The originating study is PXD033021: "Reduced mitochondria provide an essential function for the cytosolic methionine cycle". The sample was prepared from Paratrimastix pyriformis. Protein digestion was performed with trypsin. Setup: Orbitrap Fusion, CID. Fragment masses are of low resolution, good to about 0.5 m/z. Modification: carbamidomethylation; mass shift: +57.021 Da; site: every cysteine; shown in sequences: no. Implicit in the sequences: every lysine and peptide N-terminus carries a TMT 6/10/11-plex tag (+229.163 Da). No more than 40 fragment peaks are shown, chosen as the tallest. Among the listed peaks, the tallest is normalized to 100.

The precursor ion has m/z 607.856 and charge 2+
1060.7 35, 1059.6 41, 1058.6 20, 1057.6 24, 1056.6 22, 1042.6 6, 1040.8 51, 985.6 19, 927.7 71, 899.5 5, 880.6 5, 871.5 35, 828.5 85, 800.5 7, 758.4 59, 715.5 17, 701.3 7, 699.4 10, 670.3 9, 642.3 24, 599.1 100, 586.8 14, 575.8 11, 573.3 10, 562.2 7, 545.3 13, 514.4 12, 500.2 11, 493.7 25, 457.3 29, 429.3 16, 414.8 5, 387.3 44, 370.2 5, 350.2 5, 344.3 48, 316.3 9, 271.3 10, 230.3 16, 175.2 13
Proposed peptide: NIGQGEVIR
Match confidence: 99%
Modifications: only the fixed ones
Calculated monoisotopic mass: 1213.6982 Da
Explained intensity: 68%
Backbone bonds with an ion: 8 of 8
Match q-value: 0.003
From protein: peptidylprolyl isomerase (PAPYR_9956, A0ABQ8UB83)
Taxon: Paratrimastix pyriformis
Measured neutral mass: 1213.697 Da
Cleavage: one end was not made by the enzyme
Fragment matches: 175.2 is y1, 271.3 is y2-17, 316.3 is a1, 344.3 is b1, 370.2 is y3-17, 387.3 is y3, 429.3 is a2, 457.3 is b2, 514.4 is b3, 573.3 is y5, 599.1 is prec-18^2, 642.3 is b4, 699.4 is b5, 701.3 is y6, 758.4 is y7, 800.5 is a6, 828.5 is b6, 871.5 is y8, 899.5 is a7, 927.7 is b7, 1040.8 is b8